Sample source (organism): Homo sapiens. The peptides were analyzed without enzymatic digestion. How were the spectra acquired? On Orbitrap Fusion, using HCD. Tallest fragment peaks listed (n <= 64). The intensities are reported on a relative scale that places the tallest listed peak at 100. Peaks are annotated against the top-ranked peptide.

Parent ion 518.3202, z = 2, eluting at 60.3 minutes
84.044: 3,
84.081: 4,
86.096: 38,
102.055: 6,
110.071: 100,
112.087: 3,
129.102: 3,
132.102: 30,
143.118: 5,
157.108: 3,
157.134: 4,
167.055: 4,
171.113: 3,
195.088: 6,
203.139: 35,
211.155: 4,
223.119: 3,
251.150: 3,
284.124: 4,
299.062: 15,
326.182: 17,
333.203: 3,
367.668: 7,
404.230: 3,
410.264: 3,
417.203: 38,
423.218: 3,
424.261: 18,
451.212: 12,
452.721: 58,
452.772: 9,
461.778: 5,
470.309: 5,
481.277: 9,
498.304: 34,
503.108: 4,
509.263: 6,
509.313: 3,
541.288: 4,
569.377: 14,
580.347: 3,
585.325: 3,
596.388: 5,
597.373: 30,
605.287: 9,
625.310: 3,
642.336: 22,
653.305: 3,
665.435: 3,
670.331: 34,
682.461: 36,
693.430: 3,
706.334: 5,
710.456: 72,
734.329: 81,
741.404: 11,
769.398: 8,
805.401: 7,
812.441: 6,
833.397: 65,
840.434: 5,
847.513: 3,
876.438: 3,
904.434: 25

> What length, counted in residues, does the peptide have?
Length: 9 residues.

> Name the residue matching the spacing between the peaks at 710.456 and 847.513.
Gap 137.057: histidine (H), residue mass 137.059.

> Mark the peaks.
84.044 = imm E-18, 86.096 = imm L/I, 102.055 = imm E, 110.071 = imm H, 112.087 = imm R-17, 132.102 = y1, 171.113 = y2-18, 326.182 = y3, 424.261 = b7^2, 452.772 = b8^2, 470.309 = a4, 481.277 = b4-17, 498.304 = b4, 509.313 = p-18^2, 569.377 = a5, 580.347 = b5-17, 597.373 = b5, 682.461 = a6, 693.430 = b6-17, 710.456 = b6, 847.513 = b7

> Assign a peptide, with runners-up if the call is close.
RVIEVLHGL - 98%
Apparently also in the isolation window: RM(+15.99)FPGEVAL (2+, m/z 518.27): 203.139 = y2, 451.212 = b3, 585.325 = y6, 605.287 = b5, 734.329 = b6, 833.397 = b7, 904.434 = b8